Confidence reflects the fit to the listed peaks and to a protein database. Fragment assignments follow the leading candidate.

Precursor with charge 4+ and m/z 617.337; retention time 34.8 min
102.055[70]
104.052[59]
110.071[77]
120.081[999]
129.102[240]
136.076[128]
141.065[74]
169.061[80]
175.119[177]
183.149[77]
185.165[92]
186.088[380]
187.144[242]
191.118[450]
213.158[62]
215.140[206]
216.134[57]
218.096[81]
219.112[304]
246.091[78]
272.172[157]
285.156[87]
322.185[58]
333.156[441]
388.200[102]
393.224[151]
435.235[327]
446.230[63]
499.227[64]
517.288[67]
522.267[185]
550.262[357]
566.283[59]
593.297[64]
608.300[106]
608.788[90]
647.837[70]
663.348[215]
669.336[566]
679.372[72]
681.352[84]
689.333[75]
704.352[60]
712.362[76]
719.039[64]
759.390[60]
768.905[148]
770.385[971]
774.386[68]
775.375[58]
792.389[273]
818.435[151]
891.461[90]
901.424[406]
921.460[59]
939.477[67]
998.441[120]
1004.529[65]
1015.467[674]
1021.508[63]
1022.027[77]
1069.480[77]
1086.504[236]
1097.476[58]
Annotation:
y1	175.119
y4	566.283
y5	679.372
y16++	921.460
y18++	1021.508
y18+++	681.352
y19+++	719.039
y14-H2O++	818.435
imm. M	104.052
imm. H	110.071
imm. Y	136.076
ID: TPIITVMGHVDHGKTSLLDYIR (confidence 0.90)
Modified residues: none
Formula: C110H180N30O32S
Calculated mass: 2465.3101 Da
Share of listed intensity explained: 9%
Bonds covered: 6 of 21
Residues whose order the peaks leave open: T1-I3, T5-V6, M7-L17, D19-I21

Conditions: The sample derives from Akkermansia muciniphila ATCC BAA-835. Sample conditions: strain: MucT (ATCC BAA-835); material: cells; medium: basal medium; treatment: vehicle control; time: 21 h. Proteolysis: trypsin. These are HCD spectra acquired on Orbitrap Exploris 480.